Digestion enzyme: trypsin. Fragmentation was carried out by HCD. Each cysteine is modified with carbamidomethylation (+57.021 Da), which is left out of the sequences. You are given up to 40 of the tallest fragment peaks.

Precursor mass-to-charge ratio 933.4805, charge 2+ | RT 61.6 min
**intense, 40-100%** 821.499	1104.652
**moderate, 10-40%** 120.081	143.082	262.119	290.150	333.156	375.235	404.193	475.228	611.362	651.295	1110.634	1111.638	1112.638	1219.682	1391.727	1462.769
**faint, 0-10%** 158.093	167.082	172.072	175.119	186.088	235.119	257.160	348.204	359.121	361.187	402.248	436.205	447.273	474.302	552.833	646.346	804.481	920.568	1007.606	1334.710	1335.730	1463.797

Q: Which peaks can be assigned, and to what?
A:
y1 +R: 175.119
y3 +LS: 375.235
y4 +V: 474.302
y5 +H: 611.362
y7 +PL: 821.499
y8 +V: 920.568
y9 +S: 1007.606
y10 +P: 1104.652
y10++: 552.833
y11 +D: 1219.682
y12 +D: 1334.710
y13 +G: 1391.727
y14 +A: 1462.769
b1 +(+43.01)-V: 143.082
b2 +F: 290.150
b3 +N: 404.193
b4 +A: 475.228
y1-NH3: 158.093
y7-NH3: 804.481
int. NA: 186.088
int. FN: 262.119
int. FNA: 333.156
int. PLH: 348.204
int. AGDD: 359.121
int. VPLH: 447.273
Imm-F: 120.081

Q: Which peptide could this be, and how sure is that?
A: (+43.01)-VFNAGDDPSVPLHVLSR (0.99)